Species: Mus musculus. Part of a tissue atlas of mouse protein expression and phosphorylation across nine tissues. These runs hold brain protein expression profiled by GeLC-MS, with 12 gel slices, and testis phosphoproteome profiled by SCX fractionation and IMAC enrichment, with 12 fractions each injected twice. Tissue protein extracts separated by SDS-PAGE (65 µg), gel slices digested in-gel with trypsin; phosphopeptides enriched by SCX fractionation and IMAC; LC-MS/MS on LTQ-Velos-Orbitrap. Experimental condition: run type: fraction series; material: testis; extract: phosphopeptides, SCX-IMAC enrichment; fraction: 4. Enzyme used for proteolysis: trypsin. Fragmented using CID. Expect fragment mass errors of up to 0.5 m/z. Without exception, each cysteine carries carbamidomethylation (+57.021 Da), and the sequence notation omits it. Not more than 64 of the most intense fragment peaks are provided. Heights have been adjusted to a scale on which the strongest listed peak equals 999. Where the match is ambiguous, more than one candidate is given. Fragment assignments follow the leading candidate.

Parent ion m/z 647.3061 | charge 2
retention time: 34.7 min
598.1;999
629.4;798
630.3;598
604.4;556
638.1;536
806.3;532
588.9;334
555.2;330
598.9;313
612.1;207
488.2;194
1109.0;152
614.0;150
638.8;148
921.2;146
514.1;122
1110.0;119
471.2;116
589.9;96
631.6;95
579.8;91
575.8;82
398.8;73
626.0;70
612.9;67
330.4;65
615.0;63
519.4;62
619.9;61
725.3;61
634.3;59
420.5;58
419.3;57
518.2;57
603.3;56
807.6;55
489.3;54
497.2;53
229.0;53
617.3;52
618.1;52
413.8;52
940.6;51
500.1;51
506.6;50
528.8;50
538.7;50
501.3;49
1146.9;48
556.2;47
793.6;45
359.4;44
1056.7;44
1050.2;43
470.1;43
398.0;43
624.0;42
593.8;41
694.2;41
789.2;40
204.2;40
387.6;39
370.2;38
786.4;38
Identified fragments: 471.2: y4 | 806.3: y7 +PAS[Phospho] | 921.2: y8 +D | 555.2: y10^2 +ST | 612.1: y11^2 +L | 488.2: b5 | 789.2: y7-17 | 470.1: b5-18 | 725.3: b8-98 | 598.1: prec-98^2 | 489.3: b5 iso1
Possible sequences: {"ALSTDPAS[Phospho]PNLK": "firm"}
Mass error: -2.9 ppm; Matched intensity: 31%; Bonds covered: 5 of 11; Precursor neutral mass: 1292.598 Da; Residues the ladder does not order: S3-T4, P6-S8, P9-K12